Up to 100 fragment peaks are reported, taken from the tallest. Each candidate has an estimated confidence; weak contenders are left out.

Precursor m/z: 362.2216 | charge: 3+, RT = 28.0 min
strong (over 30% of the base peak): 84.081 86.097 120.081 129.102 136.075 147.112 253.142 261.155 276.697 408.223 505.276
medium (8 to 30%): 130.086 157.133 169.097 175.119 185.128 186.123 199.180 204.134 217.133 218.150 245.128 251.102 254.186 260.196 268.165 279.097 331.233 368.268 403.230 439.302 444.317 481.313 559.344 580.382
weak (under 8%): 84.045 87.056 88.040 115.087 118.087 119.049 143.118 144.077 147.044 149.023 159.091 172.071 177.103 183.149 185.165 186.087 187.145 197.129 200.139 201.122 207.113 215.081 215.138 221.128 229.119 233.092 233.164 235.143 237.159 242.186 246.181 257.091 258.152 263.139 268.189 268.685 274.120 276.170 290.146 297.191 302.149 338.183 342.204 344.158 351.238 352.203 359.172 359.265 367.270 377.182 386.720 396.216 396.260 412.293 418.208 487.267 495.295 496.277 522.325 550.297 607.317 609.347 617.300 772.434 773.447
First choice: LAKPAVPFGGK
Assignment confidence: very strong, 99%
Lower-ranked matches: none
Mods: none | Error: -1.0 ppm | Explained intensity: 53% | Bonds covered: 8 of 10 | Observed mass: 1083.643 Da | Residues the ladder does not order: L1-A2, P4-A5
Peak annotations:
  84.081 K-NH3 immonium
  86.097 L/I immonium
  120.081 F immonium
  129.102 y1-H2O
  130.086 y1-NH3
  147.112 y1
  157.133 a2
  185.128 b2
  186.123 y2-H2O
  197.129 b4-NH3 2+
  204.134 y2
  253.142 y5 2+
  258.152 y8 3+
  261.155 y3
  268.165 PAV internal
  297.191 AKP internal
  302.149 PFG internal
  359.172 PFGG internal
  386.720 y8 2+
  396.260 KPAV internal
  408.223 y4
  481.313 b5
  505.276 y5
  580.382 b6
  772.434 y8

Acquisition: The peptides come from proteins digested with trypsin.